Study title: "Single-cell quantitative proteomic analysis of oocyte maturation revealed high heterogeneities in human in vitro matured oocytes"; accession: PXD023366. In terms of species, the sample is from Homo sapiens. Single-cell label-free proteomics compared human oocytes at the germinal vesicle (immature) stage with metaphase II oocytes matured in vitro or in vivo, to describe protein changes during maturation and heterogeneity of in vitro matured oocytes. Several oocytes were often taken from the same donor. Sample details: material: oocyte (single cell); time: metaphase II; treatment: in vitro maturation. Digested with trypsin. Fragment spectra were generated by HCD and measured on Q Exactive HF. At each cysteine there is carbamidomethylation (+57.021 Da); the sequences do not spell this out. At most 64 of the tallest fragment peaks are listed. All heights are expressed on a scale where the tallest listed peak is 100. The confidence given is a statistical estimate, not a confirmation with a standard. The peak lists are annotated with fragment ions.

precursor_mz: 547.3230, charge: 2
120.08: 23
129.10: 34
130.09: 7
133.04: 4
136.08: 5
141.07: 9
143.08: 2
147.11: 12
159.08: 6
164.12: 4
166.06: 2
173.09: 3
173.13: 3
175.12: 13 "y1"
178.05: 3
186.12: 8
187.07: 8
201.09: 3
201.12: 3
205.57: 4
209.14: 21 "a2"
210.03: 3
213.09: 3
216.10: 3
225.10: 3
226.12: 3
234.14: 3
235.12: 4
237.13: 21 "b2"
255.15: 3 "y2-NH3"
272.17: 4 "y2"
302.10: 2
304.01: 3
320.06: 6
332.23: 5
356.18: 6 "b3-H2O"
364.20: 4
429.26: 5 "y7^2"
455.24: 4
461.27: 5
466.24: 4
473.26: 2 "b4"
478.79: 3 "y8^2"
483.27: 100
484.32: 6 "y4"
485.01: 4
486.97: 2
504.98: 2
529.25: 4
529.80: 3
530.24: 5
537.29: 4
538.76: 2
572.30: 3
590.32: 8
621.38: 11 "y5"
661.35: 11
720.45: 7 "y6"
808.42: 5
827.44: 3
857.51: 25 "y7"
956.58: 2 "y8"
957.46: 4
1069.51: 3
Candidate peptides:
- HVHVHVLPR	near certain, 99%
Modified residues: none; Molecular formula: C50H80N18O10; Precursor mass error: +0.9 ppm; Share of listed intensity explained: 26%; Bonds covered: 7 of 8; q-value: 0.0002